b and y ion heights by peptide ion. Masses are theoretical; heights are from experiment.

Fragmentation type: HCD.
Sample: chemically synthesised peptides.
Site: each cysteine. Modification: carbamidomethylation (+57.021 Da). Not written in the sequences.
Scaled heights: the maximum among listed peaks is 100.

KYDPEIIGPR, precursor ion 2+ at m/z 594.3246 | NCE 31
1059.547 = 32 = y9; 896.484 = 38 = y8; 859.456 = 2 = b7; 781.457 = 100 = y7; 746.372 = 2 = b6; 684.404 = 3 = y6; 633.288 = 1 = b5; 555.361 = 6 = y5;
442.277 = 6 = y4; 407.193 = 33 = b3; 391.232 = 4 = y7 2+; 329.193 = 7 = y3; 292.166 = 9 = b2; 272.172 = 2 = y2; 175.119 = 7 = y1

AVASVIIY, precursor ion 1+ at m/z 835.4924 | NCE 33
541.334 = 43 = b6; 428.250 = 98 = b5; 329.182 = 100 = b4; 295.165 = 21 = y2; 242.150 = 50 = b3; 182.081 = 10 = y1; 171.113 = 55 = b2

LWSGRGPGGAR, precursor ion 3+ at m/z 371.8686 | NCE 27
514.273 = 5 = y6; 500.757 = 54 = y10 2+; 457.252 = 3 = y5; 407.718 = 100 = y9 2+; 364.202 = 5 = y8 2+; 300.171 = 3 = b2; 175.119 = 4 = y1

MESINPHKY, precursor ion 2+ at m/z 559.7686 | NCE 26
987.489 = 27 = y8; 858.447 = 100 = y7; 809.361 = 12 = b7; 771.415 = 13 = y6; 658.331 = 22 = y5; 575.249 = 9 = b5; 544.288 = 45 = y4; 494.248 = 19 = y8 2+;
461.206 = 4 = b4; 447.235 = 18 = y3; 429.727 = 26 = y7 2+; 386.211 = 2 = y6 2+; 348.122 = 19 = b3; 310.176 = 25 = y2; 261.090 = 62 = b2; 182.081 = 29 = y1

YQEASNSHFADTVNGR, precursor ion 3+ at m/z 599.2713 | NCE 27
1103.523 = 1 = y10; 1016.491 = 3 = y9; 879.432 = 10 = y8; 816.872 = 8 = y15 2+; 752.842 = 100 = y14 2+; 732.363 = 11 = y7; 688.321 = 30 = y13 2+; 661.326 = 5 = y6;
652.803 = 15 = y12 2+; 609.286 = 4 = y11 2+; 552.265 = 3 = y10 2+; 546.299 = 7 = y5; 508.749 = 4 = y9 2+; 445.252 = 1 = y4; 421.172 = 5 = b3; 346.183 = 3 = y3;
292.129 = 27 = b2

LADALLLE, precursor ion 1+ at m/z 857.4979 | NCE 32
710.445 = 2 = b7; 597.361 = 39 = b6; 484.277 = 100 = b5; 374.229 = 2 = y3; 371.193 = 88 = b4; 300.155 = 70 = b3; 261.145 = 12 = y2; 185.128 = 17 = b2;
148.060 = 1 = y1

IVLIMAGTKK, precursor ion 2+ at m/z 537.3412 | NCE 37
960.591 = 17 = y9; 861.523 = 88 = y8; 748.439 = 50 = y7; 635.354 = 74 = y6; 504.314 = 29 = y5; 480.799 = 2 = y9 2+; 439.328 = 2 = b4; 433.277 = 19 = y4;
431.265 = 4 = y8 2+; 376.255 = 8 = y3; 374.723 = 2 = y7 2+; 326.244 = 27 = b3; 318.181 = 2 = y6 2+; 275.208 = 17 = y2; 213.160 = 100 = b2; 147.113 = 19 = y1

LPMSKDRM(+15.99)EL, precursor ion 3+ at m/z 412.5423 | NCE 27
1025.475 = 7 = y8; 894.435 = 27 = y7; 807.403 = 5 = y6; 679.308 = 7 = y5; 564.281 = 4 = y4; 561.768 = 100 = y9 2+; 552.762 = 7 = b9 2+; 513.241 = 42 = y8 2+;
447.721 = 15 = y7 2+; 404.205 = 3 = y6 2+; 211.144 = 2 = b2; 132.102 = 3 = y1